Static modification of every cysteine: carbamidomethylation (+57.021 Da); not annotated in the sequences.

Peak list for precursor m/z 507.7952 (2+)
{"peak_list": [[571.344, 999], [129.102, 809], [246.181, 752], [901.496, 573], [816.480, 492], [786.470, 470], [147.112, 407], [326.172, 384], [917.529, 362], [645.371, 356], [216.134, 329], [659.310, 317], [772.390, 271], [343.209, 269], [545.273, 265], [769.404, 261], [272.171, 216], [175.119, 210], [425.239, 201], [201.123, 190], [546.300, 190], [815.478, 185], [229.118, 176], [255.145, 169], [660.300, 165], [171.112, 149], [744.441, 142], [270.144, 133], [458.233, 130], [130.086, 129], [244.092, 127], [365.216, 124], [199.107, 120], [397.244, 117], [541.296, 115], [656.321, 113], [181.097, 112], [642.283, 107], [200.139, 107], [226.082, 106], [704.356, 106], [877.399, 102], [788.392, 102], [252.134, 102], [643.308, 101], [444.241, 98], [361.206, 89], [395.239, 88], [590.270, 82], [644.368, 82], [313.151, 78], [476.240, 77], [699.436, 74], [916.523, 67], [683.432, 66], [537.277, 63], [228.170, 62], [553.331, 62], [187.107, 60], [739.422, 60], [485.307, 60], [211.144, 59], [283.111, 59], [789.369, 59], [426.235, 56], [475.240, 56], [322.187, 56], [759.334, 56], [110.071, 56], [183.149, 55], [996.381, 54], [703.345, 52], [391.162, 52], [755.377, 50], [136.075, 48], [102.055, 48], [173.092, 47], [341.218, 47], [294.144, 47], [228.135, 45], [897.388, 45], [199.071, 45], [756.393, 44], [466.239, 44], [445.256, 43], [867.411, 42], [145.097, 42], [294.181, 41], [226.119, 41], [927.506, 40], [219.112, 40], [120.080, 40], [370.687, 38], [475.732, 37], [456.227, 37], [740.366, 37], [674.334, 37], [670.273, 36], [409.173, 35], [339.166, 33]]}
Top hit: LDSKPLDVK
Match confidence: 0.99
Close rivals: nothing close
Chemical formula: C45H79N11O15 | Calculated monoisotopic mass: 1013.5757 Da | Precursor mass error: +0.1 ppm | Bonds covered: 8 of 8 | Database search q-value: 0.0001 | Source protein: Molybdopterin oxidoreductase domain-containing protein (g.22928, A0A1B6G8P4) | Position in protein: 295-303 | Measured neutral mass: 1013.576 Da
Fragment ions: 129.102 is y1-18 | 130.086 is y1-17 | 147.112 is y1 | 201.123 is a2 | 228.170 is y2-18 | 229.118 is b2 | 246.181 is y2 | 326.172 is int. PLD | 341.218 is y6-18^2 | 361.206 is y3 | 425.239 is int. PLDV | 426.235 is b4-18 | 444.241 is b4 | 541.296 is b5 | 553.331 is y5-18 | 571.344 is y5 | 699.436 is y6 | 769.404 is b7 | 786.470 is y7 | 901.496 is y8

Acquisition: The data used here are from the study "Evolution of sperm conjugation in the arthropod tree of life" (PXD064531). The sample: organism: Cuerna striata; material: spermatostyles (pooled from several males); extract: SDS-PAGE gel slice, in-gel tryptic digest; fraction: gel slice 3. The proteins had been digested by trypsin. Instrument | Orbitrap Fusion Lumos.